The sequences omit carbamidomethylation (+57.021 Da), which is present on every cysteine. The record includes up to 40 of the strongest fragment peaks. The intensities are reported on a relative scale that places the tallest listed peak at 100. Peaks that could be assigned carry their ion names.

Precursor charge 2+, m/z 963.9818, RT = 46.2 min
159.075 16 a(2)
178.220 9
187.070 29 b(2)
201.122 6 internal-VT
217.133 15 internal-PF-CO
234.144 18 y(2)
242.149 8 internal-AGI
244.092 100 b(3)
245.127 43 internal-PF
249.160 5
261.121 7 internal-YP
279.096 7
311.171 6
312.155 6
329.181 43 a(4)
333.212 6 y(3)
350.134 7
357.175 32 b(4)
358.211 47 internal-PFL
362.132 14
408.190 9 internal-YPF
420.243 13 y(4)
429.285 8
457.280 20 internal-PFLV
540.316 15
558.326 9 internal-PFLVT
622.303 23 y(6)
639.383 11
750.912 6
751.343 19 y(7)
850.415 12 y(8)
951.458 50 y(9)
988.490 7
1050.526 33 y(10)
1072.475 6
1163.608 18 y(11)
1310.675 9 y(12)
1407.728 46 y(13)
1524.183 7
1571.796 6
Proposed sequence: DAGIYPFLVTVESDSVSK
Assignment confidence: very strong
Other possibilities: none in contention
Modified residues: none
Formula: C87H135N19O30
Error: -6.8 ppm
Explained intensity: 84%
Bonds covered: 14 of 17
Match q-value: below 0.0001
From protein: NAD-dependent epimerase/dehydratase (Fjoh_0875, A5FLL6)
Order not shown by the fragments: D1-A2, S13-D14, S17-K18

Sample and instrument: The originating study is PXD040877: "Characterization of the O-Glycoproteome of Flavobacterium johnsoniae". Sample species: Flavobacterium johnsoniae UW101. Experimental condition: strain: UW101; material: soluble fraction; extract: SDS-PAGE gel bands, trypsin digest. Cleavage enzyme: trypsin. The mass spectrometer used for acquisition was Orbitrap Fusion Lumos.